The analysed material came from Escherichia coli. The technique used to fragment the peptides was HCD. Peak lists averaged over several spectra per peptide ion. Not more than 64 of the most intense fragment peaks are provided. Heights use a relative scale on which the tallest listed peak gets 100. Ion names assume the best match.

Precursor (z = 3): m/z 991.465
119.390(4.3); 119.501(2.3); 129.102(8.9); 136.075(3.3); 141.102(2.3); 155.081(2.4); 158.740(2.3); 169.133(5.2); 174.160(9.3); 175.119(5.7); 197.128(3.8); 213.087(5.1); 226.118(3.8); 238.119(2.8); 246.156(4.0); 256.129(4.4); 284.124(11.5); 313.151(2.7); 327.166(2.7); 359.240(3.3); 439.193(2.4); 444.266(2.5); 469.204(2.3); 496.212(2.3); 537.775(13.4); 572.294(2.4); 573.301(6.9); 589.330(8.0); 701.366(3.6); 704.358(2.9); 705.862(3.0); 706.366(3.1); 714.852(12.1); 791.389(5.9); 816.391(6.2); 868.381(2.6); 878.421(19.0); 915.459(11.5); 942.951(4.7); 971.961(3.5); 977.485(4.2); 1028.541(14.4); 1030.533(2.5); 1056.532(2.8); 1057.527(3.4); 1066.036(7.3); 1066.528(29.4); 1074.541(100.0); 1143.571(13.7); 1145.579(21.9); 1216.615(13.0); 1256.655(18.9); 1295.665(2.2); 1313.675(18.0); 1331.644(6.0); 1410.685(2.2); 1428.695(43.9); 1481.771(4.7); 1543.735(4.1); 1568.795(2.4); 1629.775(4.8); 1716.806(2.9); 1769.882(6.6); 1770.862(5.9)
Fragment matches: y1 (175.119) | y2 (246.156) | y3 (359.240) | y5 (589.330) | y6 (704.358) | y7 (791.389) | y8 (878.421) | y9 (977.485) | y10 (1074.541) | y10++ (537.775) | y11 (1145.579) | y12 (1216.615) | y13 (1331.644) | y14 (1428.695) | y14++ (714.852) | y16 (1629.775) | y17 (1716.806) | y19++ (942.951) | y10-H2O (1056.532) | y14-H2O (1410.685) | b2-CH4SO (155.081) | b3-CH4SO (284.124) | internal PV-CO (169.133) | internal PV (197.128) | internal PD (213.087) | internal GPA (226.118) | internal PAS-H2O (238.119) | internal PAS (256.129) | internal GPAS (313.151) | y10-H2O M+1 (1057.527)
Candidate: M(+15.99)AEGADVIDLGPASSNPDAAPVSSDTEIAR
Confidence: 99%
PTMs: oxidation on M1
Monoisotopic mass: 2971.3717 Da
Explained intensity: 60%